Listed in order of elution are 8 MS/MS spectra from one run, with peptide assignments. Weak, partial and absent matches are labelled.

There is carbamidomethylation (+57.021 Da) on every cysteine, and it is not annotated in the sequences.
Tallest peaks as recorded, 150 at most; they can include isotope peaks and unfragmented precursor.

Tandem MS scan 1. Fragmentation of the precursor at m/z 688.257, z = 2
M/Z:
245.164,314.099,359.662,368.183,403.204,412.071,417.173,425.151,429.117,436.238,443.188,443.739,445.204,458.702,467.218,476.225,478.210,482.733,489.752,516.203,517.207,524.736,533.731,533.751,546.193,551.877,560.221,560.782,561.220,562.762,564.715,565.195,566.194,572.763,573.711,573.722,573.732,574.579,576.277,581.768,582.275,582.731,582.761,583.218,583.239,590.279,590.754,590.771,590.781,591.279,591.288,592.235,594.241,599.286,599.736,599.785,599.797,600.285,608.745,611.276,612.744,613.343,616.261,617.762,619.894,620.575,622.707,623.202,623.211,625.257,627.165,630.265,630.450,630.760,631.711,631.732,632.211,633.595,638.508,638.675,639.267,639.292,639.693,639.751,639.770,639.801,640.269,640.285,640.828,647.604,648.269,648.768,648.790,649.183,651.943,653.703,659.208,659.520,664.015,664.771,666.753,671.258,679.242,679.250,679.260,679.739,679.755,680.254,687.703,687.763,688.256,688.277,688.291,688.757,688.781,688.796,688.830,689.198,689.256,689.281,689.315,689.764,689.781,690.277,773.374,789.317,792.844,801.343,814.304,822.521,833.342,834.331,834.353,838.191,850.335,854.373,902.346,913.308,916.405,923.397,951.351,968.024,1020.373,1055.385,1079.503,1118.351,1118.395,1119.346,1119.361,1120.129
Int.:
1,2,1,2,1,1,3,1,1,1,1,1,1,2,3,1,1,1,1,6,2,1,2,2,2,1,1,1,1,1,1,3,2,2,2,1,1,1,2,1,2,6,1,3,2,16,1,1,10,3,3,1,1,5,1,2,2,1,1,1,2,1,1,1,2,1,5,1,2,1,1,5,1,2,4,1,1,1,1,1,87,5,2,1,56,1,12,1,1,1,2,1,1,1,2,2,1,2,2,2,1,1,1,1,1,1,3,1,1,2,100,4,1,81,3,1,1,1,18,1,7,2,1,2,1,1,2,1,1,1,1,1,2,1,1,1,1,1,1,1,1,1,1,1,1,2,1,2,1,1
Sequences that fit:
- TRS(+79.97)HRDS(+79.97)EDI (0.95)
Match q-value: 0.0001
Taxon: Homo sapiens
Ions assigned: 814.304 [y6]; 951.351 [y7]; 1118.351 [y8]; 425.151 [b3]; 359.662 [b5^2]; 833.342 [b6]; 417.173 [b6^2]; 565.195 [b8^2]; 622.707 [b9^2]; 560.221 [y5-98]; 1020.373 [y8-98]; 368.183 [b6-98^2]; 516.203 [b8-98^2]; 573.722 [b9-98^2]; 639.267 [prec-98^2]; 679.242 [prec-18^2]; 688.256 [prec^2]; 623.211 [b9^2 iso1]; 679.739 [prec-18^2 iso1]; 688.757 [prec^2 iso1]; 1119.346 [y8 iso1]; 1119.361 [y8 iso1]

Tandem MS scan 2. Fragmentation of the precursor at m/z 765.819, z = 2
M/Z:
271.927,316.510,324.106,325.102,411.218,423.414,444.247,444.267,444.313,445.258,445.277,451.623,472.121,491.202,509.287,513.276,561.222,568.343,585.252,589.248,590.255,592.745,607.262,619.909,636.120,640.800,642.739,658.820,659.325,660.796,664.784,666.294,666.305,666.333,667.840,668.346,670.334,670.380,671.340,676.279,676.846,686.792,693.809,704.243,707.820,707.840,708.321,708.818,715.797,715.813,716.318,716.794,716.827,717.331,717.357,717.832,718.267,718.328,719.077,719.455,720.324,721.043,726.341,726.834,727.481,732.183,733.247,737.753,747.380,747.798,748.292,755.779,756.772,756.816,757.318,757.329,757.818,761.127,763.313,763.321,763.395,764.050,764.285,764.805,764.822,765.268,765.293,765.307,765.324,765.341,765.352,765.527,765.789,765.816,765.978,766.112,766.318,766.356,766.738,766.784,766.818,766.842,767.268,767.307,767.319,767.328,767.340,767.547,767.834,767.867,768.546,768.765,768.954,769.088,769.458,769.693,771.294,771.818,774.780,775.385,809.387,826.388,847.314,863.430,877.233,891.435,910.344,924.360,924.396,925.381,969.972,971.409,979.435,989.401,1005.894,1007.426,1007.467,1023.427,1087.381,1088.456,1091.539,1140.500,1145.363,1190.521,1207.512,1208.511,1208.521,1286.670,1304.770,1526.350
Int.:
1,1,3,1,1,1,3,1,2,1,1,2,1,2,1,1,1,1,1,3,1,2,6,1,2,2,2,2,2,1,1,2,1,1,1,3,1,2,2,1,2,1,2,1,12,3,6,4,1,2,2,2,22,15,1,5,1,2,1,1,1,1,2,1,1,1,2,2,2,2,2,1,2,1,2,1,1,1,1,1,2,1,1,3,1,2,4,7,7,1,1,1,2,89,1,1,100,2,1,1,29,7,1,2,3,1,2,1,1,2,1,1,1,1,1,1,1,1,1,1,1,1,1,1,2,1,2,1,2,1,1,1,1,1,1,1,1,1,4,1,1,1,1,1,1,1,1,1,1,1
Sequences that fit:
- RS(+79.97)PSVSS(+79.97)PEPAEK (0.45)
- RS(+79.97)PSVS(+79.97)SPEPAEK (0.40)
Taxon: Homo sapiens
Ions assigned, taking the likeliest candidate: 444.247 [y4]; 670.334 [y6]; 924.360 [y8]; 1023.427 [y9]; 1207.512 [y11]; 324.106 [b2]; 607.262 [b5]; 1087.381 [b9]; 826.388 [y8-98]; 1190.521 [y11-17]; 509.287 [b5-98]; 589.248 [b5-18]; 676.279 [b6-18]; 763.313 [b7-98]; 989.401 [b9-98]; 716.827 [prec-98^2]; 756.816 [prec-18^2]; 590.255 [b5-18 iso1]; 717.331 [prec-98^2 iso1]; 717.832 [prec-98^2 iso2]; 718.328 [prec-98^2 iso3]; 757.318 [prec-18^2 iso1]; 757.818 [prec-18^2 iso2]; 1208.511 [y11 iso1]; 1208.521 [y11 iso1]

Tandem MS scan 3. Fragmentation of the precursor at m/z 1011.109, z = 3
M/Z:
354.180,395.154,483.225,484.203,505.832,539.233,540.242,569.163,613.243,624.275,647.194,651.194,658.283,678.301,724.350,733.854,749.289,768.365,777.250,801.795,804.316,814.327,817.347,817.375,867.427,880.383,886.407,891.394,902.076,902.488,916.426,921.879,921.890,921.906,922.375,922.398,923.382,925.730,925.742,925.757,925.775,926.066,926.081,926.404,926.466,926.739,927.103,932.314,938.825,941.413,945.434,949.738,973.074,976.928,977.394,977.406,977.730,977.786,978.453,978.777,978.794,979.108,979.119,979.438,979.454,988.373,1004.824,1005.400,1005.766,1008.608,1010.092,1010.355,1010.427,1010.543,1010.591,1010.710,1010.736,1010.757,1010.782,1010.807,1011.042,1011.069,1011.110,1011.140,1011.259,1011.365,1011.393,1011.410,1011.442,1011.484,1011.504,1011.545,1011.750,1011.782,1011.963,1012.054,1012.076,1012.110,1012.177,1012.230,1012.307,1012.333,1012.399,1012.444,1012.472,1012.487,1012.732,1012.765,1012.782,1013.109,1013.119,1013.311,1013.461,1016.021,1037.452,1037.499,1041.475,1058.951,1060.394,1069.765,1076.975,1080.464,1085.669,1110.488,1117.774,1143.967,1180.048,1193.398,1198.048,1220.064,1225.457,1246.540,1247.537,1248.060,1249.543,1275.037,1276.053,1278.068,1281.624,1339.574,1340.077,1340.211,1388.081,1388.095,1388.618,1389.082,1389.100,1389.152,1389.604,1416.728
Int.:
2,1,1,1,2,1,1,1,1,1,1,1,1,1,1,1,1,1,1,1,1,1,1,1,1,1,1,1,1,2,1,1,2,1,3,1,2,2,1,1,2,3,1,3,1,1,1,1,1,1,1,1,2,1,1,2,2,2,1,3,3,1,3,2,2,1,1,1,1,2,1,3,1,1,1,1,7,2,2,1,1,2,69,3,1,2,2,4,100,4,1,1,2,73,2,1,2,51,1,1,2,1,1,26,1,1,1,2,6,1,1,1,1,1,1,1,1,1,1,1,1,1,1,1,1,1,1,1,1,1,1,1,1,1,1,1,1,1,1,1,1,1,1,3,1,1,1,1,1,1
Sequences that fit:
- GGAAPEGPNEAEVTS(+79.97)GKPEQEVPDAEEEK (0.55)
- GGAAPEGPNEAEVT(+79.97)SGKPEQEVPDAEEEK (0.30)
Taxon: Homo sapiens
Ions assigned, taking the likeliest candidate: 817.347 [y7]; 916.426 [y8]; 1246.540 [y22^2]; 1275.037 [y23^2]; 1339.574 [y24^2]; 1388.095 [y25^2]; 354.180 [b5]; 483.225 [b6]; 540.242 [b7]; 880.383 [b10]; 1080.464 [b12]; 1249.543 [b25^2]; 978.453 [prec-98^3]; 1011.110 [prec^3]; 978.794 [prec-98^3 iso1]; 1340.077 [y24^2 iso1]

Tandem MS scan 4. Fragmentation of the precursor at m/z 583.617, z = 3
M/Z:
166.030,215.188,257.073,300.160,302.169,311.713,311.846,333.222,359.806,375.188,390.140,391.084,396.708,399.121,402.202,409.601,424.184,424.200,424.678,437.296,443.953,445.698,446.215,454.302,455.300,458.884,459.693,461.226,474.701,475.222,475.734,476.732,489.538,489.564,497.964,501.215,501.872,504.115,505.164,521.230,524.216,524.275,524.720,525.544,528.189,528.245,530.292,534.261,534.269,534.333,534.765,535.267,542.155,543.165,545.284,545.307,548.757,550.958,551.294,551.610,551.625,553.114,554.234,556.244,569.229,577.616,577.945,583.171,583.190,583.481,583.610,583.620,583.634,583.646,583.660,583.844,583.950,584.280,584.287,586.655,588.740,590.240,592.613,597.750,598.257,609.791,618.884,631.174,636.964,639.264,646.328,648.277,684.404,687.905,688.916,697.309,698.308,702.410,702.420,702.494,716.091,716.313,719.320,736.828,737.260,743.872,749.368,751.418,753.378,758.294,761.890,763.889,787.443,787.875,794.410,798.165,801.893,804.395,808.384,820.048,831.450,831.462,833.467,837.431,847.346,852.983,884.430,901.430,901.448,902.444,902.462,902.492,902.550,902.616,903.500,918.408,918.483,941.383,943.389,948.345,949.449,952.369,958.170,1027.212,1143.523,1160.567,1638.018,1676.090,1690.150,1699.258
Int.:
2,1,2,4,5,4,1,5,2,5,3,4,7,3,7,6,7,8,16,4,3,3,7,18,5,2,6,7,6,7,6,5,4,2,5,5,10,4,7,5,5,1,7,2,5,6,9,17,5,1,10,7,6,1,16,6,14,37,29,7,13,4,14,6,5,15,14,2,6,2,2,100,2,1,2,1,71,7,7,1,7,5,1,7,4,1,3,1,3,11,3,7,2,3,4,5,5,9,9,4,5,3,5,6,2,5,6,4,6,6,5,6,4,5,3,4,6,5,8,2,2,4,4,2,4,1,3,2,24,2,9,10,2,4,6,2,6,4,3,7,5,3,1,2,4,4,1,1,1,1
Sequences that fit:
- RKHS(+79.97)EEAEFTPPLK (0.90)
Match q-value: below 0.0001
Taxon: Homo sapiens
Ions assigned: 454.302 [y4]; 702.420 [y6]; 831.462 [y7]; 902.492 [y8]; 1160.567 [y10]; 847.346 [b6]; 424.184 [b6^2]; 459.693 [b7^2]; 524.216 [b8^2]; 597.750 [b9^2]; 648.277 [b10^2]; 684.404 [y6-18]; 787.875 [y13-18^2]; 749.368 [b6-98]; 375.188 [b6-98^2]; 949.449 [b8-98]; 475.222 [b8-98^2]; 548.757 [b9-98^2]; 588.740 [b9-18^2]; 639.264 [b10-18^2]; 736.828 [b12-17^2]; 550.958 [prec-98^3]; 577.616 [prec-18^3]; 583.620 [prec^3]; 551.294 [prec-98^3 iso1]; 551.625 [prec-98^3 iso2]; 577.945 [prec-18^3 iso1]; 598.257 [b9^2 iso1]; 903.500 [y8 iso1]

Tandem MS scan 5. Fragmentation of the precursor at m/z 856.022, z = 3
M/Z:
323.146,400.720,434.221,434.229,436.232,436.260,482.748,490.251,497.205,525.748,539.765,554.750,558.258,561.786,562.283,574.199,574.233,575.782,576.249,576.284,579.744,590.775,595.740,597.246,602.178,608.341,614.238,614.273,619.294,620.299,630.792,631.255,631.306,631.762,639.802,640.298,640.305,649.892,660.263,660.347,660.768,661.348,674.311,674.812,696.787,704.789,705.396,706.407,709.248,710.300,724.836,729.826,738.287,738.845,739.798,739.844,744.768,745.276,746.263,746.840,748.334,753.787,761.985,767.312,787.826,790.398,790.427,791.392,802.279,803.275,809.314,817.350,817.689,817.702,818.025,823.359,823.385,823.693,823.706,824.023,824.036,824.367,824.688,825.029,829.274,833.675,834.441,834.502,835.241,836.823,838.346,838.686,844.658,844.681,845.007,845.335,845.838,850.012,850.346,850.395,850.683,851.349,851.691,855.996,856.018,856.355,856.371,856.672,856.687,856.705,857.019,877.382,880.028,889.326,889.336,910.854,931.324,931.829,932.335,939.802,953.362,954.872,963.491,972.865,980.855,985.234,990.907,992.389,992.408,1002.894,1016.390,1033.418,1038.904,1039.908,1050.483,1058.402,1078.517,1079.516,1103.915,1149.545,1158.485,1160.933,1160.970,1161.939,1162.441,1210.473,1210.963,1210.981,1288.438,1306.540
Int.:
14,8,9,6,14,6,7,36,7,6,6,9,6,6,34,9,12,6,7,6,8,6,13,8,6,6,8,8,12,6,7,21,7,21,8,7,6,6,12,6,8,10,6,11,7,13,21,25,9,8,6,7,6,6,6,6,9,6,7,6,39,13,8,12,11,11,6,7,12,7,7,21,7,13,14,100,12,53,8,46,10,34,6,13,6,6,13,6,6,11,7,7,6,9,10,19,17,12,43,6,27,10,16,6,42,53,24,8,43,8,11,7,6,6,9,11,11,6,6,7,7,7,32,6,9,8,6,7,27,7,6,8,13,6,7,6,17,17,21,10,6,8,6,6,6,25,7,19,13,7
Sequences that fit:
- KLDPEEEDDSFNNY(+79.97)EVQSEAK (0.99)
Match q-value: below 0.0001
Taxon: Homo sapiens
Ions assigned: 434.221 [y4]; 562.283 [y5]; 661.348 [y6]; 790.398 [y7]; 1033.418 [y8]; 574.233 [y9^2]; 631.255 [y10^2]; 704.789 [y11^2]; 992.389 [y16^2]; 1158.485 [b10]; 579.744 [b10^2]; 710.300 [b12^2]; 767.312 [b13^2]; 953.362 [b15^2]; 1002.894 [b16^2]; 1210.473 [b20^2]; 1016.390 [y8-17]; 739.798 [y12-17^2]; 436.260 [b4-18]; 823.385 [b7-18]; 1058.402 [b17-17^2]; 823.359 [prec-98^3]; 850.012 [prec-18^3]; 850.346 [prec-17^3]; 856.018 [prec^3]; 631.762 [y10^2 iso1]; 823.693 [prec-98^3 iso1]; 824.023 [prec-98^3 iso2]; 850.683 [prec-17^3 iso1]; 856.355 [prec^3 iso1]; 856.687 [prec^3 iso2]; 857.019 [prec^3 iso3]; 1210.981 [b20^2 iso1]

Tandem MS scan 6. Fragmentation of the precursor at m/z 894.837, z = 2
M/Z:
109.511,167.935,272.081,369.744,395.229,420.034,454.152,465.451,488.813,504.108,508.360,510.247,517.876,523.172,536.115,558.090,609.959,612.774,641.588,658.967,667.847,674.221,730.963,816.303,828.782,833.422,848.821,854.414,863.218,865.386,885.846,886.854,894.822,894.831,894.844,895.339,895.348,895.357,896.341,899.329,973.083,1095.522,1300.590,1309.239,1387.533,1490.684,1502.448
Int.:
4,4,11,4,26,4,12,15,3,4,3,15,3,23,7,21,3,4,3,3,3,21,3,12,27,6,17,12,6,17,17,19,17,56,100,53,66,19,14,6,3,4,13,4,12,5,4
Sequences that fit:
- EADS(+79.97)SSDYVNMDFTK (0.25)
- EADSSS(+79.97)DYVNMDFTK (0.25)
- EADSSSDY(+79.97)VNMDFTK (0.25)
- EADSS(+79.97)SDYVNMDFTK (0.20)
Taxon: Homo sapiens
Ions assigned, taking the likeliest candidate: 395.229 [y3]; 510.247 [y4]; 854.414 [y7]; 674.221 [b7-98]; 885.846 [prec-18^2]; 894.831 [prec^2]; 895.339 [prec^2 iso1]

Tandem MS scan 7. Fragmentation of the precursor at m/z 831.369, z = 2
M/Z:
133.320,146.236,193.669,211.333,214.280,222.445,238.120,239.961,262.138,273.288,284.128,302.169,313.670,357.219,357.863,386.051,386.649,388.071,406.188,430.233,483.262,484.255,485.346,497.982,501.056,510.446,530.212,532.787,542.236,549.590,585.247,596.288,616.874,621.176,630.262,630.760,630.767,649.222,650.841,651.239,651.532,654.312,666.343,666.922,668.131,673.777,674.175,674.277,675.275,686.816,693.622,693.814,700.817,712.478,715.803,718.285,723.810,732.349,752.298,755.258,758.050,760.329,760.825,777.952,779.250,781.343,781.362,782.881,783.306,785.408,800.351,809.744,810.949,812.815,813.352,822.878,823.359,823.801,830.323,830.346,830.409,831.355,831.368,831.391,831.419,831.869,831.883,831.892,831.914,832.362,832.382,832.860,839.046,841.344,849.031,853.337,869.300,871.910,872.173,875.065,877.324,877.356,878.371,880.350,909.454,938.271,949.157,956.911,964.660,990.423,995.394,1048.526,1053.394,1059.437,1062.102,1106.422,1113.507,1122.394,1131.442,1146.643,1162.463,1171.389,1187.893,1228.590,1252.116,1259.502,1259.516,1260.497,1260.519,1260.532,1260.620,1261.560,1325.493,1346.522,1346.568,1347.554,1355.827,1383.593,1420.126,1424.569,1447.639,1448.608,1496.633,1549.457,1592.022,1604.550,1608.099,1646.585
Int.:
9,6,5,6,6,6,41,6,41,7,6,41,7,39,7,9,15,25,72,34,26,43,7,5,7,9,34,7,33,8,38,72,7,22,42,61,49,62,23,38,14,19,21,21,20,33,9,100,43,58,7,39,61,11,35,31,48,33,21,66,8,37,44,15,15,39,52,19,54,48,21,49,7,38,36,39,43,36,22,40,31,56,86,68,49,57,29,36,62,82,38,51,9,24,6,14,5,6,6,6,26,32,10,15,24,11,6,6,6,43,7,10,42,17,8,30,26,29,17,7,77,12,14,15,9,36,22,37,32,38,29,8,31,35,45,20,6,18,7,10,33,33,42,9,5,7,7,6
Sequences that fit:
- TLTSPGDLDIY(+79.97)SGDK (0.99)
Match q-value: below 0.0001
Taxon: Homo sapiens
Ions assigned: 262.138 [y2]; 406.188 [y4]; 649.222 [y5]; 877.324 [y7]; 990.423 [y8]; 1162.463 [y10]; 1259.516 [y11]; 630.262 [y11^2]; 1346.568 [y12]; 673.777 [y12^2]; 785.408 [b8]; 654.312 [b7-18]; 831.368 [prec^2]; 630.760 [y11^2 iso1]; 630.767 [y11^2 iso1]; 831.869 [prec^2 iso1]; 1260.519 [y11 iso1]

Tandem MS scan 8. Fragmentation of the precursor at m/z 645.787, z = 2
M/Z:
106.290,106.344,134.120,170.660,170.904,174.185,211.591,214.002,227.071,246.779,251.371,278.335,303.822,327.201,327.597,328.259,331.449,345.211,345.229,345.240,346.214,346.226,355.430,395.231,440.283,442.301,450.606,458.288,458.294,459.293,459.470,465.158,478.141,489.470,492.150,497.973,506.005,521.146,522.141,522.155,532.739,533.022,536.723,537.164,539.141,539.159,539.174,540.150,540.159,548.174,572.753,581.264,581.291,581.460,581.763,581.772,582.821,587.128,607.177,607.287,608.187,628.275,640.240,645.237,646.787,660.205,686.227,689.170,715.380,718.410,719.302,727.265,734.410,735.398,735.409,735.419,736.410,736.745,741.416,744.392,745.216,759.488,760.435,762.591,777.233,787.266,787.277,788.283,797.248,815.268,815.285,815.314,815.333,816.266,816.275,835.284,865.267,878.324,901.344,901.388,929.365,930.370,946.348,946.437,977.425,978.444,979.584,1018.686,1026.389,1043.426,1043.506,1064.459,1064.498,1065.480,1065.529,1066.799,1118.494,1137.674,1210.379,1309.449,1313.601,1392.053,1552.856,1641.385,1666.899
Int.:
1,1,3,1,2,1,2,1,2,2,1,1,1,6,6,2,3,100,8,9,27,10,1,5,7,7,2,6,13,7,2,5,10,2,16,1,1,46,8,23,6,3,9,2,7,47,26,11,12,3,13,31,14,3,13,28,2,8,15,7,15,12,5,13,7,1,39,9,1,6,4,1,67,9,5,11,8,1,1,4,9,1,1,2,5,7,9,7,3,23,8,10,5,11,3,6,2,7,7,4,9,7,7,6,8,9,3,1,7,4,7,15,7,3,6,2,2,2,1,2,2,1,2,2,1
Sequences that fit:
- EPSY(+79.97)FEIPTK (0.99)
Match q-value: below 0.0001
Ions assigned: 345.211 [y3]; 458.294 [y4]; 734.410 [y6]; 977.425 [y7]; 1064.459 [y8]; 532.739 [y8^2]; 581.264 [y9^2]; 946.348 [b7]; 1043.426 [b8]; 327.201 [y3-18]; 440.283 [y4-18]; 572.753 [y9-17^2]; 539.159 [b4-18]; 686.227 [b5-18]; 815.268 [b6-18]; 607.177 [internal SY(+79.97)FE]; 346.214 [y3 iso1]; 540.159 [b4-18 iso1]; 581.763 [y9^2 iso1]; 735.409 [y6 iso1]; 735.419 [y6 iso1]

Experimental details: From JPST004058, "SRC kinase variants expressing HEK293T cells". This one is from Homo sapiens. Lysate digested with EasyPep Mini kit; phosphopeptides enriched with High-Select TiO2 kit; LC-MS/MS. The peptides result from digestion with trypsin.